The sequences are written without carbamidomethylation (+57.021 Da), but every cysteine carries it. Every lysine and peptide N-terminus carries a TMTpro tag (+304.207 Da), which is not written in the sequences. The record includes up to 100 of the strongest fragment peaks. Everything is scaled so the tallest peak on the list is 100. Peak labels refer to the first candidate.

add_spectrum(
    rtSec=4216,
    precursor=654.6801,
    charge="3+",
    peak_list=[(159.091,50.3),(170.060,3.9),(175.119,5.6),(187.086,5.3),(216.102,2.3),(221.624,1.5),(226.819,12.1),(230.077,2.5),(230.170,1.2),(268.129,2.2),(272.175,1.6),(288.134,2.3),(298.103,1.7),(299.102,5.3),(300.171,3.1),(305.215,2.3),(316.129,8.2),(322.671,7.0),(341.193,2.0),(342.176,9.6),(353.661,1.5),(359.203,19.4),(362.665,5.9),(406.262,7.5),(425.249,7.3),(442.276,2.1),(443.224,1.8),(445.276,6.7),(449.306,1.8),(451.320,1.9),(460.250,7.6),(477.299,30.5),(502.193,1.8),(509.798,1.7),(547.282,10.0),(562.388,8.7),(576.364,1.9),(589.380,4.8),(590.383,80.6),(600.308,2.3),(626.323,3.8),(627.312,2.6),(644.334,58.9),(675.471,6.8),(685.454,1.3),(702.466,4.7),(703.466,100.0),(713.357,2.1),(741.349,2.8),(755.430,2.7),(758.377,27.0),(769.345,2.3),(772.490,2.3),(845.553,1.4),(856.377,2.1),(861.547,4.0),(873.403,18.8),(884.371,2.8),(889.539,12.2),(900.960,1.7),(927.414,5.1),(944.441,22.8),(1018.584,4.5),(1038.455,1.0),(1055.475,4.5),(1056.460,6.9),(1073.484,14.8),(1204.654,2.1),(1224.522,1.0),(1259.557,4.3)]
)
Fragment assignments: y_1 +R = 175.119; y_3 +PS = 359.203; y_4 +T = 460.250; y_5 +S = 547.282; y_6 +P = 644.334; y_6 2+ = 322.671; y_7 +N = 758.377; y_8 +D = 873.403; y_9 +A = 944.441; y_10 +E = 1073.484; y_11 +W = 1259.557; b_1 +T = 406.262; b_2 +A = 477.299; b_3 +L = 590.383; b_4 +L = 703.466; b_5 +W = 889.539; b_6 +E = 1018.584; b_8 +AD = 1204.654; y_3-H2O = 341.193; y_3-NH3 = 342.176; y_4-NH3 = 443.224; y_4-H2O 2+ = 221.624; y_6-H2O = 626.323; y_6-NH3 = 627.312; y_7-NH3 = 741.349; y_8-NH3 = 856.377; y_9-NH3 = 927.414; y_10-H2O = 1055.475; y_10-NH3 = 1056.460; b_4-H2O = 685.454; a_2 = 449.306; a_3 = 562.388; a_4 = 675.471; a_5 = 861.547; int DN = 230.077; int LW-CO = 272.175; int WE-CO = 288.134; int LW = 300.171; int WE = 316.129; int WEAD = 502.193; W immonium = 159.091; cleaved tag = 305.215
Best hit: TALLWEADNPSTPSR
Match confidence: 99%
Close rivals: none close
Monoisotopic mass: 1961.0179 Da
Error: +0.3 ppm
Matched intensity: 86%
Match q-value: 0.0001
Order not shown by the fragments: P13-S14

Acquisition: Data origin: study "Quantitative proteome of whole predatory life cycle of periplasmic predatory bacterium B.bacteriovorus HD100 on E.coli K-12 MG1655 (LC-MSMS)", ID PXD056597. Sample organism: Bdellovibrio bacteriovorus HD100. The sample: strain: HD100 and K-12 MG1655; material: cell pellet; genotype: wild type; medium: Ca/HEPES buffer. Digestion enzyme: trypsin. Data acquired on Orbitrap Fusion Lumos.